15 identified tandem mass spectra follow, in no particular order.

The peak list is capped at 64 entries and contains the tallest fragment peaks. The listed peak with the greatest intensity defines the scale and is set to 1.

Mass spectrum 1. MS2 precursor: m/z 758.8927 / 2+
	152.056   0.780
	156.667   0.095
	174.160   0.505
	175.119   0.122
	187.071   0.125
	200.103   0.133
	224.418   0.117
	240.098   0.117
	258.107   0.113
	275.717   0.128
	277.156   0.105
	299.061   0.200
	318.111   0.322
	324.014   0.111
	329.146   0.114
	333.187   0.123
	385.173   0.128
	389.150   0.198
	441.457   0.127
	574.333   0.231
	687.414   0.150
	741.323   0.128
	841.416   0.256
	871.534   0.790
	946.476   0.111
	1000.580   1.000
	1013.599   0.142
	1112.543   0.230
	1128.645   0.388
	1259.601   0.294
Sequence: ADMAQEIALLQASR, 0.99
Chemical formula: C63H109N19O22S | Calculated mass: 1515.7715 Da | Mass error: -0.4 ppm | Matched intensity: 55% | Precursor neutral mass: 1515.771 Da
Peak assignments: 175.119 y1; 333.187 y3; 574.333 y5; 687.414 y6; 871.534 y8; 1000.580 y9; 1128.645 y10; 187.071 b2; 318.111 b3; 389.150 b4; 741.323 b7-H2O; 200.103 internal AQ; 240.098 internal QE-H2O; 258.107 internal QE; 329.146 internal AQE

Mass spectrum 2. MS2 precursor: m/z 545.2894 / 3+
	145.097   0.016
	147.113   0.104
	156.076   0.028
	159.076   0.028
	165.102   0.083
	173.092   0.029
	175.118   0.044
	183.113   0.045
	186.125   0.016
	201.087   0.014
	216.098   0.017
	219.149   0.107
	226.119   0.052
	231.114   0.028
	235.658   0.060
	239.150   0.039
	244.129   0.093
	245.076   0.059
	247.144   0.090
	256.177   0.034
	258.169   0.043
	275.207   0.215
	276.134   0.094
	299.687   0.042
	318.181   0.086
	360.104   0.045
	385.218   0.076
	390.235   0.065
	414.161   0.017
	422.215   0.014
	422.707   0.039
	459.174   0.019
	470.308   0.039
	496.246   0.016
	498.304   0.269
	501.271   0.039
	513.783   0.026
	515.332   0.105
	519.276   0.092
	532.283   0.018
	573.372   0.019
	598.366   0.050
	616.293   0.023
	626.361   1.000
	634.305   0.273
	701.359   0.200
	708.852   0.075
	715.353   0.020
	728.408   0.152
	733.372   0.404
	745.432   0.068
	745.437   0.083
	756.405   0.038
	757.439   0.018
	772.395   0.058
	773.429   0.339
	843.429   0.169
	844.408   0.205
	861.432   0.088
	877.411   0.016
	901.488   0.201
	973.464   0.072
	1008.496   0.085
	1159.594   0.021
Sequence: VRELQFQVDEDKK, 0.99
Chemical formula: C71H116N20O24 | Calculated mass: 1632.8471 Da | Mass error: -0.5 ppm | Matched intensity: 69% | Precursor neutral mass: 1632.846 Da
Peak assignments: 147.113 y1; 275.207 y2; 390.235 y3; 519.276 y4; 634.305 y5; 733.372 y6; 861.432 y7; 1008.496 y8; 256.177 b2; 385.218 b3; 498.304 b4; 626.361 b5; 773.429 b6; 901.488 b7; 501.271 y4-H2O; 616.293 y5-H2O; 844.408 y7-NH3; 422.215 y7-H2O 2+; 422.707 y7-NH3 2+; 239.150 b2-NH3; 756.405 b6-NH3; 470.308 a4; 598.366 a5; 745.437 a6; 244.129 internal DK; 245.076 internal DE; 276.134 internal QF; 360.104 internal DED; 459.174 internal VDED

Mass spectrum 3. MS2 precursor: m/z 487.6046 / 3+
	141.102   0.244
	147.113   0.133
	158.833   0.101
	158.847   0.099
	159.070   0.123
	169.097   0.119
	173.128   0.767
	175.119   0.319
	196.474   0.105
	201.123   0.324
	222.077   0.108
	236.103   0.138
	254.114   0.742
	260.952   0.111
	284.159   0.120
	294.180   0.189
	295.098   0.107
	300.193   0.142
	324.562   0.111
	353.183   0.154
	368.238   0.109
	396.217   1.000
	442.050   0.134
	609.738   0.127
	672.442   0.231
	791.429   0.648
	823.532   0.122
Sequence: TVVPSSVPALSEFK, 0.90
Chemical formula: C67H109N15O21 | Calculated mass: 1459.7922 Da | Mass error: -0.2 ppm | Matched intensity: 56% | Precursor neutral mass: 1459.792 Da
Peak assignments: 147.113 y1; 294.180 y2; 791.429 y7; 396.217 y7 2+; 201.123 b2; 300.193 b3; 173.128 a2; 141.102 internal PA-CO; 169.097 internal PA; 284.159 internal VPS

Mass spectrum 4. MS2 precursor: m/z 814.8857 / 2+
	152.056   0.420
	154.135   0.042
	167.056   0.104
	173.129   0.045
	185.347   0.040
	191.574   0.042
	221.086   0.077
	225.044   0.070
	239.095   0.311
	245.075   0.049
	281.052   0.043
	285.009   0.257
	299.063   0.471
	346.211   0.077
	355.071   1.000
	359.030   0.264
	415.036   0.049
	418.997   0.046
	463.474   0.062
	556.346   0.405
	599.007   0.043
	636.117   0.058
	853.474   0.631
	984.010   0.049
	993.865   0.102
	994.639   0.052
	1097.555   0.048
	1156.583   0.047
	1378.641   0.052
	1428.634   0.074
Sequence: ISSDEDEPAEPIAQK, 0.90
Chemical formula: C68H109N17O29 | Calculated mass: 1627.7577 Da | Mass error: -0.5 ppm | Matched intensity: 25% | Precursor neutral mass: 1627.757 Da
Peak assignments: 346.211 y3; 556.346 y5; 853.474 y8; 1097.555 y10; 1428.634 y13; 173.129 a2

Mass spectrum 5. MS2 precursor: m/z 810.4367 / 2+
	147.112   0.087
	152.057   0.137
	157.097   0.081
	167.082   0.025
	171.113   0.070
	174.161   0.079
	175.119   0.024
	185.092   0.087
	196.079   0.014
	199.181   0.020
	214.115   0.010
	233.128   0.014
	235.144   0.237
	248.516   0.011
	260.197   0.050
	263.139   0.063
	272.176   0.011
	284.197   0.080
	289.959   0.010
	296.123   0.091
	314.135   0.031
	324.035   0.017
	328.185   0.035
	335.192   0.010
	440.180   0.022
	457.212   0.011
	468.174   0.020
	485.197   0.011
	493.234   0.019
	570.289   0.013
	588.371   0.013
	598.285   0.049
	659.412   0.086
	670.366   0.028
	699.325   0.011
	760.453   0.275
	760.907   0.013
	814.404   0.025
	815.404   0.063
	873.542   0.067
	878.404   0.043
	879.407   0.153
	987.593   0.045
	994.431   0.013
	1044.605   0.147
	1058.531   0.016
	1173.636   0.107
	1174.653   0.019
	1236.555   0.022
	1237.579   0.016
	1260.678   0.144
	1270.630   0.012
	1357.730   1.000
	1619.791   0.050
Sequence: VYPSEGNITANTLLK, 0.99
Chemical formula: C72H118N18O24 | Calculated mass: 1618.8566 Da | Mass error: +1.4 ppm | Matched intensity: 72% | Precursor neutral mass: 1618.859 Da
Peak assignments: 147.112 y1; 260.197 y2; 588.371 y5; 659.412 y6; 760.453 y7; 873.542 y8; 987.593 y9; 1044.605 y10; 1173.636 y11; 1260.678 y12; 1357.730 y13; 760.907 y14 2+; 263.139 b2; 670.366 y13-H2O 2+; 235.144 a2; 157.097 internal PS-CO; 167.082 internal PS-H2O; 185.092 internal PS; 296.123 internal PSE-H2O; 314.135 internal PSE; 485.197 internal PSEGN; 598.285 internal PSEGNI

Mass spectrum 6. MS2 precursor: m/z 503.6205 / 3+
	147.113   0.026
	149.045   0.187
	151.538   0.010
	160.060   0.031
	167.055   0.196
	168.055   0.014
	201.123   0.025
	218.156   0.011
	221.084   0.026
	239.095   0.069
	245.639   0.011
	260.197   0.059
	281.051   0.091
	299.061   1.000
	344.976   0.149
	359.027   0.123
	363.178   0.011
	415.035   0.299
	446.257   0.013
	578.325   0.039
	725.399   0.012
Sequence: DILHVFPQIADLK, 0.90
Chemical formula: C71H113N17O19 | Calculated mass: 1507.8399 Da | Mass error: -0.1 ppm | Matched intensity: 7% | Precursor neutral mass: 1507.840 Da
Peak assignments: 147.113 y1; 260.197 y2; 446.257 y4; 578.325 b5; 725.399 b6; 201.123 a2

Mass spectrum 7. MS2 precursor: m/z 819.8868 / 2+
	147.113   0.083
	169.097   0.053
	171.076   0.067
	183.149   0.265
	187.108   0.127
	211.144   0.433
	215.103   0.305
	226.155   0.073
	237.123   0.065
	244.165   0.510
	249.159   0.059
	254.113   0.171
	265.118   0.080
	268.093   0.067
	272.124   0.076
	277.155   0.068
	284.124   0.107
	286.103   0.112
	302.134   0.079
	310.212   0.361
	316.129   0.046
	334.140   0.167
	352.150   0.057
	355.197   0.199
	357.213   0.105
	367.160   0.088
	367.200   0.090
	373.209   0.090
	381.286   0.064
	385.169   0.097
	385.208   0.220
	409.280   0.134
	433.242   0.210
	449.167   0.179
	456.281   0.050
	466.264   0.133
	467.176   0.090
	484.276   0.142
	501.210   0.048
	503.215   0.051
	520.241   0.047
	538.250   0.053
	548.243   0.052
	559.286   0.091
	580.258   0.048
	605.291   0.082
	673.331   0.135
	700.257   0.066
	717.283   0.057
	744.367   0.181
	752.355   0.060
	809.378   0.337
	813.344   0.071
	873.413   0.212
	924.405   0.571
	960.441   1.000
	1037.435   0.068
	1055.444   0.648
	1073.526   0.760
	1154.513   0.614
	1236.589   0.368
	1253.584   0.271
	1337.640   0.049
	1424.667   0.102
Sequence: VDSTYLSEANWEPK, 0.99
Chemical formula: C73H107N17O26 | Calculated mass: 1637.7573 Da | Mass error: +1.1 ppm | Matched intensity: 46% | Precursor neutral mass: 1637.759 Da
Peak assignments: 147.113 y1; 244.165 y2; 373.209 y3; 559.286 y4; 673.331 y5; 744.367 y6; 873.413 y7; 960.441 y8; 1073.526 y9; 1236.589 y10; 1337.640 y11; 1424.667 y12; 215.103 b2; 302.134 b3; 226.155 y2-H2O; 355.197 y3-H2O; 284.124 b3-H2O; 385.169 b4-H2O; 187.108 a2; 237.123 internal TY-CO; 249.159 internal YL-CO; 265.118 internal TY; 277.155 internal YL; 316.129 internal WE; 334.140 internal STY-H2O; 352.150 internal STY; 467.176 internal DSTY; 501.210 internal EANW

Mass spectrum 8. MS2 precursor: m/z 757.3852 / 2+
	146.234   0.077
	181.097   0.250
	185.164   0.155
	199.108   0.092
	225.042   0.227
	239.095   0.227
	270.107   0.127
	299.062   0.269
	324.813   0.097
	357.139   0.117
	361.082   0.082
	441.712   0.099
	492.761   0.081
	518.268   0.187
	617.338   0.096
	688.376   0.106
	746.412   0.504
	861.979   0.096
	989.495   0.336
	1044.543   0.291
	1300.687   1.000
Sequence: SPGDLGADIAVGSAQR, 0.90
Chemical formula: C62H104N20O24 | Calculated mass: 1512.7532 Da | Mass error: +1.7 ppm | Matched intensity: 18% | Precursor neutral mass: 1512.756 Da
Peak assignments: 518.268 y5; 617.338 y6; 688.376 y7; 1044.543 y11; 357.139 b4

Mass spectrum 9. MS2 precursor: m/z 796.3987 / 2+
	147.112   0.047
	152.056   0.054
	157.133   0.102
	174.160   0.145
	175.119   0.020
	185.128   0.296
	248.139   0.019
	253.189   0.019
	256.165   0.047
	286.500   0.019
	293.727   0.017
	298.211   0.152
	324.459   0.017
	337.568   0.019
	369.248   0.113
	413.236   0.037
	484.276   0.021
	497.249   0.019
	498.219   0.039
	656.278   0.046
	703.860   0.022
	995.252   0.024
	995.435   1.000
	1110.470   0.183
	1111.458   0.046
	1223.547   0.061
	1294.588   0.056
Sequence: IALALDPNQC(cam)SSFR, 0.99
Chemical formula: C68H110N20O22S | Calculated mass: 1590.7824 Da | Mass error: +0.3 ppm | Matched intensity: 81% | Precursor neutral mass: 1590.783 Da
Peak assignments: 175.119 y1; 656.278 y5; 995.435 y8; 498.219 y8 2+; 1110.470 y9; 1223.547 y10; 1294.588 y11; 185.128 b2; 298.211 b3; 369.248 b4; 157.133 a2; 256.165 internal ALA; 413.236 internal LALD

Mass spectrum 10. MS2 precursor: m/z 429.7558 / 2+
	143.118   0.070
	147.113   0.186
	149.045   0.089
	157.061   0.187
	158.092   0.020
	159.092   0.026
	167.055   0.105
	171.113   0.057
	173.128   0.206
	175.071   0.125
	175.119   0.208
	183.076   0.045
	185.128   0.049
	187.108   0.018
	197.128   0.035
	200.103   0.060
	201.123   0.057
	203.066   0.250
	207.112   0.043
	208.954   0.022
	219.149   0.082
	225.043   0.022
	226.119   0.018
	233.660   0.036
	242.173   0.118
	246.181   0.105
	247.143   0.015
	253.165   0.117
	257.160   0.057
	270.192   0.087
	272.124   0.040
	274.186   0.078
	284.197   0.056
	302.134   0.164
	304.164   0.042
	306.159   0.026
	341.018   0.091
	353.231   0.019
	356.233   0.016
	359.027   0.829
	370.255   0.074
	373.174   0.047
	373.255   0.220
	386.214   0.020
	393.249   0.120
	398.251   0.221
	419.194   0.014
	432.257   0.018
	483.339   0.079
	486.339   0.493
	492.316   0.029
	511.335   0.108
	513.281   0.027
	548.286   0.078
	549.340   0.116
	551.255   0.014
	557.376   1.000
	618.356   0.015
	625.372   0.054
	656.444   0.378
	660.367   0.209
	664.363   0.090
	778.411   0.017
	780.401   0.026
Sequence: SDVALVVR, 0.99
Chemical formula: C37H67N11O12 | Calculated mass: 857.4971 Da | Mass error: -0.0 ppm | Matched intensity: 45% | Precursor neutral mass: 857.497 Da
Peak assignments: 175.119 y1; 274.186 y2; 373.255 y3; 486.339 y4; 557.376 y5; 656.444 y6; 203.066 b2; 302.134 b3; 373.174 b4; 158.092 y1-NH3; 257.160 y2-NH3; 175.071 a2; 143.118 internal VA-CO; 171.113 internal VA; 185.128 internal AL; 284.197 internal VAL

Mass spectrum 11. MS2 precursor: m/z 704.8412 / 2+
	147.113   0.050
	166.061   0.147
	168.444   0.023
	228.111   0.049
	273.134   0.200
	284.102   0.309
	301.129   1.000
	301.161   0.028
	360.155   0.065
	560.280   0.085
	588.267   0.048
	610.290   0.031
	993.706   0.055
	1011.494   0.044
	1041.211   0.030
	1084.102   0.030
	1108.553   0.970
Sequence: YHPFDVESTVSK, 0.90
Chemical formula: C64H93N15O21 | Calculated mass: 1407.6670 Da | Mass error: +0.6 ppm | Matched intensity: 75% | Precursor neutral mass: 1407.668 Da
Peak assignments: 147.113 y1; 1011.494 y9; 1108.553 y10; 301.129 b2; 588.267 b10 2+; 273.134 a2; 360.155 internal PFD

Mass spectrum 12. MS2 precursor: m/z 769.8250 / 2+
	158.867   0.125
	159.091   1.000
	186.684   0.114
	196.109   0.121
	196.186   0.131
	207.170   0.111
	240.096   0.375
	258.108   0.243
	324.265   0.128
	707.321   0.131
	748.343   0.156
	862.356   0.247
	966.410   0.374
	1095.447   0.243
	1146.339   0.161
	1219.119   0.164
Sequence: EQWESMTENEQK, 0.90
Chemical formula: C63H95N17O26S | Calculated mass: 1537.6355 Da | Mass error: -0.0 ppm | Matched intensity: 69% | Precursor neutral mass: 1537.635 Da
Peak assignments: 748.343 y6; 966.410 y8; 1095.447 y9; 258.108 b2; 862.356 y7-NH3; 240.096 b2-H2O; 159.091 imm(W)

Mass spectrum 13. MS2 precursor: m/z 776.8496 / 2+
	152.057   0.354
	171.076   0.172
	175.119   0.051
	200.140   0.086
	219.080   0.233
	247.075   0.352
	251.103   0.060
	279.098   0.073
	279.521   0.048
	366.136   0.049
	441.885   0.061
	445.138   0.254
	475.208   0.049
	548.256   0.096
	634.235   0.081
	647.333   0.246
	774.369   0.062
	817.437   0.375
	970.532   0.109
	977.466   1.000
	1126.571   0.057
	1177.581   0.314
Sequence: DMESIC(cam)GLVC(cam)NVR, 0.99
Chemical formula: C61H105N19O22S3 | Calculated mass: 1551.6844 Da | Mass error: +0.2 ppm | Matched intensity: 70% | Precursor neutral mass: 1551.685 Da
Peak assignments: 175.119 y1; 548.256 y4; 647.333 y5; 817.437 y7; 977.466 y8; 1177.581 y10; 247.075 b2; 445.138 b4-H2O; 219.080 a2

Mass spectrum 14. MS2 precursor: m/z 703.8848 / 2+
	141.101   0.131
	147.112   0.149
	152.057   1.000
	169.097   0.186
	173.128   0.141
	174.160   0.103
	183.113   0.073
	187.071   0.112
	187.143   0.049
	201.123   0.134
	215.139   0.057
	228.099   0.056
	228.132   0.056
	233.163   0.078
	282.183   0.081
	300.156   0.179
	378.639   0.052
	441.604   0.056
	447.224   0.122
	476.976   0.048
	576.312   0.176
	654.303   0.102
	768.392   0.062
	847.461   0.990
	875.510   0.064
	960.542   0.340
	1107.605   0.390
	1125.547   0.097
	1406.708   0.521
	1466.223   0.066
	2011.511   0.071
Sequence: EGIFLGTISSVQR, 0.90
Chemical formula: C62H103N17O20 | Calculated mass: 1405.7565 Da | Mass error: -1.1 ppm | Matched intensity: 49% | Precursor neutral mass: 1405.755 Da
Peak assignments: 576.312 y5; 847.461 y8; 960.542 y9; 1107.605 y10; 187.071 b2; 300.156 b3; 447.224 b4; 173.128 internal IS-CO; 183.113 internal IS-H2O; 187.143 internal TI-CO; 201.123 internal IS; 215.139 internal TI; 228.132 internal VQ

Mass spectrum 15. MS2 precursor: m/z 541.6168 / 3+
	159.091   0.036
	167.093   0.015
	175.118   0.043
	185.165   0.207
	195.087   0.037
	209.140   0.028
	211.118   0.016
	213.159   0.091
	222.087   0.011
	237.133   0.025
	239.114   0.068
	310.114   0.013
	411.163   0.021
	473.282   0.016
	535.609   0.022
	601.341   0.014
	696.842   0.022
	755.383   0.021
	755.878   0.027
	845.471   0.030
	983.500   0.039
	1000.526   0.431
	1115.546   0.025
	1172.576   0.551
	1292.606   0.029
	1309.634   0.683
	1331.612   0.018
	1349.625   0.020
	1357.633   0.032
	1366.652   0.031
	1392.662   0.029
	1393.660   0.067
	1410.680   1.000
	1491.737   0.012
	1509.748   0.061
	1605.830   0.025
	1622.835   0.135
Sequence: LVTHGDNREQALNR, 0.99
Chemical formula: C66H111N25O23 | Calculated mass: 1621.8285 Da | Mass error: +0.1 ppm | Matched intensity: 94% | Precursor neutral mass: 1621.829 Da
Peak assignments: 175.118 y1; 473.282 y4; 601.341 y5; 1000.526 y8; 1115.546 y9; 1172.576 y10; 1309.634 y11; 1410.680 y12; 1509.748 y13; 755.383 y13 2+; 213.159 b2; 983.500 y8-NH3; 1292.606 y11-NH3; 1392.662 y12-H2O; 1393.660 y12-NH3; 696.842 y12-H2O 2+; 1491.737 y13-H2O; 185.165 a2; 535.609 p-H2O 3+; 1622.835 p; 167.093 internal HG-CO; 195.087 internal HG; 211.118 internal TH-CO; 239.114 internal TH; 310.114 internal HGD; 411.163 internal THGD; 755.878 y13 2+ isotope

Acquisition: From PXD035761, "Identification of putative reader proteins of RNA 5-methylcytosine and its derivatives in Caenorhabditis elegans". The origin of the sample is Caenorhabditis elegans. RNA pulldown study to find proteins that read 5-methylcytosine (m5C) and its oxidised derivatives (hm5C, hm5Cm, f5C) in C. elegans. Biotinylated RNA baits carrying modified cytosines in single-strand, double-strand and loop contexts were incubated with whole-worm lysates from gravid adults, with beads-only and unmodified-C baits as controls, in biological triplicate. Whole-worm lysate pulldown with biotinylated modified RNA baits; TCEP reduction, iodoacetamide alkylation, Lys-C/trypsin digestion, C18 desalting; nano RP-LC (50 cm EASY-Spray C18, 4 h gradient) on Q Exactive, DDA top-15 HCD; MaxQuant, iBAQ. The digest was prepared with trypsin. The instrument in this experiment was Q Exactive. Peaks come from MaxQuant's processed lists, in which most multiply charged fragments are given as 1+.